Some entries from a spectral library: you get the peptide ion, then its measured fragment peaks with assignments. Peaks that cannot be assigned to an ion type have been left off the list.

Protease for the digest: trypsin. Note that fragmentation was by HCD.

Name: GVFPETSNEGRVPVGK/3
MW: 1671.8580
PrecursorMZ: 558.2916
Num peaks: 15
120.081 100 F immonium
129.102 65 a2
130.087 5 y1-NH3
147.113 11 y1
157.097 8 b2
187.107 10 y2-NH3
204.134 10 y2
457.241 19 y13+++
572.310 10 y11++
636.831 10 y12++
676.345 5 y13-H2O++
685.356 23 y13++
712.449 5 y7
1042.560 7 y10
1143.615 8 y11
Conf.: 99%

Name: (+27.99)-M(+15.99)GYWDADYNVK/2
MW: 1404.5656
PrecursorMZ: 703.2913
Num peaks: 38
129.102 11 y1-H2O
130.086 11 y1-NH3
136.076 100 Y immonium
147.113 21 y1
148.043 3 a1
159.091 30 W immonium
176.037 39 b1
186.123 5 NV-CO internal
187.070 4 DA internal
205.063 4 a2
214.119 3 NV internal
215.048 12 b2-H2O
233.059 79 b2
246.181 13 y2
278.113 10 YN internal
302.100 9 DAD internal
343.198 8 y3-NH3
360.224 19 y3
368.127 48 a3
373.151 3 WDA internal
378.111 4 b3-H2O
393.140 7 DYN internal
396.122 18 b3
464.175 5 ADYN internal
488.176 7 WDAD internal
497.216 3 y8-NH3++
518.203 11 b4-CH4SO
523.287 26 y4
582.202 6 b4
633.232 4 b5-CH4SO
638.315 13 y5
709.352 28 y6
824.378 51 y7
865.281 4 b7-H2O
992.446 3 y8-H2O
993.433 6 y8-NH3
1010.457 53 y8
1173.529 3 y9
Conf.: 85%

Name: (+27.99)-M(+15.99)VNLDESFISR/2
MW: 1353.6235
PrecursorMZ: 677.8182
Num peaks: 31
120.081 22 F immonium
148.043 8 a1
175.119 24 y1
176.038 44 b1
183.113 12 IS-H2O internal
200.139 10 NL-CO internal
201.123 5 IS internal
214.118 16 VN internal
228.135 8 NL internal
245.126 7 y2-NH3
247.111 41 a2
257.095 5 b2-H2O
262.151 28 y2
275.106 29 b2
325.152 8 b3-CH4SO
361.154 7 a3
371.138 10 b3-H2O
375.237 12 y3
389.148 32 b3
438.234 9 b4-CH4SO
502.231 15 b4
522.306 10 y4
609.335 36 y5
720.369 14 y6-H2O
738.377 58 y6
835.393 8 y7-H2O
836.383 5 y7-NH3
853.404 100 y7
966.488 49 y8
1063.507 21 y9-NH3
1080.532 49 y9
Conf.: 90%